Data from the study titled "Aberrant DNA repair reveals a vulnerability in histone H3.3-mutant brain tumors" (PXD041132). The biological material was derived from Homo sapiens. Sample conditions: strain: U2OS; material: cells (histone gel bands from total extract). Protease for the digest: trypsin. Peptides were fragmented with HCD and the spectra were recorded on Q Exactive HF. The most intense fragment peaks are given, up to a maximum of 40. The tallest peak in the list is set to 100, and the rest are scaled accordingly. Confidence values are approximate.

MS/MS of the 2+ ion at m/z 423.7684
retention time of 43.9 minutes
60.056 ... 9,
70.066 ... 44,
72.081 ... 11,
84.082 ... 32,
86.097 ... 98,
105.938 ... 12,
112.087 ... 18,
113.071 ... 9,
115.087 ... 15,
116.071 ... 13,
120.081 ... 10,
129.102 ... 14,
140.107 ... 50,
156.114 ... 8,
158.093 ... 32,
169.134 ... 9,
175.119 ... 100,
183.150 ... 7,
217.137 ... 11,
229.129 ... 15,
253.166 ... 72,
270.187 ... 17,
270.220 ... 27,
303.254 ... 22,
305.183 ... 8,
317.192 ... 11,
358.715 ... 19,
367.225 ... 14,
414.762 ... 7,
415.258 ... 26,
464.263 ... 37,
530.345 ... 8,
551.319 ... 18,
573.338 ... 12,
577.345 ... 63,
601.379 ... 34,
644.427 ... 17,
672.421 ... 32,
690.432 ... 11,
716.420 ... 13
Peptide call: LRIFAAR [99%]
Modifications: none | Monoisotopic mass: 845.5236 Da | Precursor mass error: -1.5 ppm | Intensity explained: 65% | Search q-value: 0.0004 | Observed mass: 845.522 Da
What each peak is: 86.097 immonium L/I; 112.087 immonium R-NH3; 120.081 immonium F; 158.093 y1-NH3; 175.119 y1; 229.129 y2-NH3; 253.166 b2-NH3; 270.187 b2; 317.192 y3; 358.715 y6-NH3++; 367.225 y6++; 414.762 prec-H2O++; 415.258 prec-NH3++; 464.263 y4; 530.345 b4; 577.345 y5; 601.379 b5; 644.427 a6; 672.421 b6; 716.420 y6-NH3